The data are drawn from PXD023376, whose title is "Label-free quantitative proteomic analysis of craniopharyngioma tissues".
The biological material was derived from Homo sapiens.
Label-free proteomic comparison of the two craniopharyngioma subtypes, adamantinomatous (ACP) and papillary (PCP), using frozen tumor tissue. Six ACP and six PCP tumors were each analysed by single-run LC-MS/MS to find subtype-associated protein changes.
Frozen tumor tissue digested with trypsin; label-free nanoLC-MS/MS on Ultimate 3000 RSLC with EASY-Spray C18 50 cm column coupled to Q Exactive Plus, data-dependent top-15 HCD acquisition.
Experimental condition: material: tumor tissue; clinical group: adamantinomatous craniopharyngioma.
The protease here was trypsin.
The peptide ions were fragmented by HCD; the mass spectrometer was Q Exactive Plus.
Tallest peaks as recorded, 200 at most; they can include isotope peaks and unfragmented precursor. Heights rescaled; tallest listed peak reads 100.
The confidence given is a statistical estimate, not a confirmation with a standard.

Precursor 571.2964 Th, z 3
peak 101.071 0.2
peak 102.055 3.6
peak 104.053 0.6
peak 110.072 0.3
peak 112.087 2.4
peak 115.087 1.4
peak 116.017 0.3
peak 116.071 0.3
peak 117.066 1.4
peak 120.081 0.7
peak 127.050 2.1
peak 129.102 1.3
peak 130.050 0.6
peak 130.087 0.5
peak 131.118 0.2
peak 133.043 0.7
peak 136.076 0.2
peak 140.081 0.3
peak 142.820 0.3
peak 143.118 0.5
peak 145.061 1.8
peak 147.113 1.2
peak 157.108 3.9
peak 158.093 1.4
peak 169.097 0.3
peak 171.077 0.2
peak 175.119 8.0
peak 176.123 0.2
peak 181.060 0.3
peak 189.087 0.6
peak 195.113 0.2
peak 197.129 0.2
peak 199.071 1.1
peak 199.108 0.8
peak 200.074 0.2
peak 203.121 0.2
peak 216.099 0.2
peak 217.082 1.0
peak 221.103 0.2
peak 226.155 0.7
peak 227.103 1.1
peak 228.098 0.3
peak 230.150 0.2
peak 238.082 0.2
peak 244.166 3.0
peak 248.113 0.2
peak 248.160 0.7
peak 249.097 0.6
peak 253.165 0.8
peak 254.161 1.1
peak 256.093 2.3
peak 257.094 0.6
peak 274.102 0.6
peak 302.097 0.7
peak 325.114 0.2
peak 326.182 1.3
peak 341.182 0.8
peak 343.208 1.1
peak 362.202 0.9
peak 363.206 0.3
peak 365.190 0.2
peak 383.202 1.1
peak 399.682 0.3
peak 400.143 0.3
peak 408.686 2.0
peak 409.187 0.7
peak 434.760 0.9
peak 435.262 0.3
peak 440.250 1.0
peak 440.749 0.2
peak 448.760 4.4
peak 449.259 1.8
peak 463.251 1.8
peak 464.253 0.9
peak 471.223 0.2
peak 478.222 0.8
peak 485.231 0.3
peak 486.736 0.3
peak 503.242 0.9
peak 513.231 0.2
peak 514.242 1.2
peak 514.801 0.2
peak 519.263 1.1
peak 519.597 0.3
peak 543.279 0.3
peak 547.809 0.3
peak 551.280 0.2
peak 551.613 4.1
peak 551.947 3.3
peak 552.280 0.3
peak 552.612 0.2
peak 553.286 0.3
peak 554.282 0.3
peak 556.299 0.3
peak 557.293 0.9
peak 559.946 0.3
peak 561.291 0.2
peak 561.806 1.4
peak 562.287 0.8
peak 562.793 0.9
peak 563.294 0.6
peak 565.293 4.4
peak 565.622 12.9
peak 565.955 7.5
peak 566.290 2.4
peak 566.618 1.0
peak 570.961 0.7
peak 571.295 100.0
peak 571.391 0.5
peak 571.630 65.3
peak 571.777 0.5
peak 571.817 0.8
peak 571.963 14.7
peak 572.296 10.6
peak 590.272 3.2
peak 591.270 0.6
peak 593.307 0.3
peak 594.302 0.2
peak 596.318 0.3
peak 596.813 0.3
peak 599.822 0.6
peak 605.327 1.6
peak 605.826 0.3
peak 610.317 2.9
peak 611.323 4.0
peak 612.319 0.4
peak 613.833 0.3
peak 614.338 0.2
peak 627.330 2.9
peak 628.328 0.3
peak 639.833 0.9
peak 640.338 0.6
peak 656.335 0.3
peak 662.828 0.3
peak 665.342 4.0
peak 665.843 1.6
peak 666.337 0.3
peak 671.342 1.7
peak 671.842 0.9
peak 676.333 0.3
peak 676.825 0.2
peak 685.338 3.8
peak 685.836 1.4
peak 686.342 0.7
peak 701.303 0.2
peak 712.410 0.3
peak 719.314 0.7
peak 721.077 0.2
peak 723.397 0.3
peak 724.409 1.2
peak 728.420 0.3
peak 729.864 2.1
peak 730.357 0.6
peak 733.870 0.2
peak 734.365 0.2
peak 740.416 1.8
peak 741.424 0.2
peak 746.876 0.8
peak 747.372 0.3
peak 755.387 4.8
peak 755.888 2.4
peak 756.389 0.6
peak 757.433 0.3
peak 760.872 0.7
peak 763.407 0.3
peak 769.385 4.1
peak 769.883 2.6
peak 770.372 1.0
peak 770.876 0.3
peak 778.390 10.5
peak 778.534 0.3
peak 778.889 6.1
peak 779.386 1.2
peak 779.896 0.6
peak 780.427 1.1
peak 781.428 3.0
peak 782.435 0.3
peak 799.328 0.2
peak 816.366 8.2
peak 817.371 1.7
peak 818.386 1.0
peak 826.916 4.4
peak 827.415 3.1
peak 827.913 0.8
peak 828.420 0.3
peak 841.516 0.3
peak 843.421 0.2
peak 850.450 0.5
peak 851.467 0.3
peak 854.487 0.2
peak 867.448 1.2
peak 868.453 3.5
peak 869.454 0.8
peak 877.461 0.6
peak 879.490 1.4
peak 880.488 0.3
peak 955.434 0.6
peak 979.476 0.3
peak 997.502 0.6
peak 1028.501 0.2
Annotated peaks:
| m/z | ion |
|---|---|
| 175.119 | y1 |
| 343.208 | y3 |
| 503.242 | y4 |
| 590.272 | y5 |
| 719.314 | y6 |
| 816.366 | y7 |
| 408.686 | y7(2+) |
| 486.736 | y8(2+) |
| 543.279 | y9(2+) |
| 599.822 | y10(2+) |
| 665.342 | y11(2+) |
| 729.864 | y12(2+) |
| 778.390 | y13(2+) |
| 519.263 | y13(3+) |
| 254.161 | b2 |
| 383.202 | b3 |
| 514.242 | b4 |
| 627.330 | b5 |
| 740.416 | b6 |
| 448.760 | b7(2+) |
| 561.806 | b9(2+) |
| 605.327 | b10(2+) |
| 685.338 | b11(2+) |
| 733.870 | b12(2+) |
| 769.385 | b13(2+) |
| 157.108 | y1-H2O |
| 158.093 | y1-NH3 |
| 326.182 | y3-NH3 |
| 485.231 | y4-H2O |
| 701.303 | y6-H2O |
| 399.682 | y7-H2O(2+) |
| 955.434 | y8-NH3 |
| 478.222 | y8-NH3(2+) |
| 656.335 | y11-H2O(2+) |
| 365.190 | b3-H2O |
| 879.490 | b7-NH3 |
| 440.250 | b7-NH3(2+) |
| 596.318 | b10-H2O(2+) |
| 596.813 | b10-NH3(2+) |
| 676.333 | b11-H2O(2+) |
| 676.825 | b11-NH3(2+) |
| 760.872 | b13-NH3(2+) |
| 565.293 | parent-H2O(3+) |
| 565.622 | parent-NH3(3+) |
| 571.295 | parent(3+) |
| 169.097 | internal-PA |
| 189.087 | internal-ES-CO |
| 199.071 | internal-ES-H2O |
| 199.108 | internal-PE-CO |
| 217.082 | internal-ES |
| 227.103 | internal-PE |
| 471.223 | internal-PEML |
| 102.055 | immonium E |
| 104.053 | immonium M |
| 112.087 | immonium R-NH3 |
| 133.043 | immonium C(cam) |
| 176.123 | y1 13C |
| 200.074 | internal-ES-H2O 13C |
| 409.187 | y7(2+) 13C |
| 440.749 | b7-NH3(2+) 13C |
| 449.259 | b7(2+) 13C |
| 519.597 | y13(3+) 13C |
| 565.955 | parent-NH3(3+) 13C |
| 566.290 | parent-NH3(3+) 13C2 |
| 571.630 | parent(3+) 13C |
| 571.963 | parent(3+) 13C2 |
| 572.296 | parent(3+) 13C3 |
| 591.270 | y5 13C |
| 605.826 | b10(2+) 13C |
| 628.328 | b5 13C |
| 665.843 | y11(2+) 13C |
| 685.836 | b11(2+) 13C |
| 686.342 | b11(2+) 13C2 |
| 741.424 | b6 13C |
| 769.883 | b13(2+) 13C |
| 778.889 | y13(2+) 13C |
| 779.386 | y13(2+) 13C2 |
| 817.371 | y7 13C |
| 880.488 | b7-NH3 13C |
Ranked matches:
1) RPEMLLRPESC[Carbamidomethyl]PAR, 0.99
Error: +0.9 ppm | Matched intensity: 77% | Species: Homo sapiens | Order not shown by the fragments: none
Probably co-isolated: GSESGIFTNTK [z=2] - b2 145.061, y1 147.113, y2 248.160, b3 274.102, y3 362.202, y4 463.251, y5 610.317, y7 780.427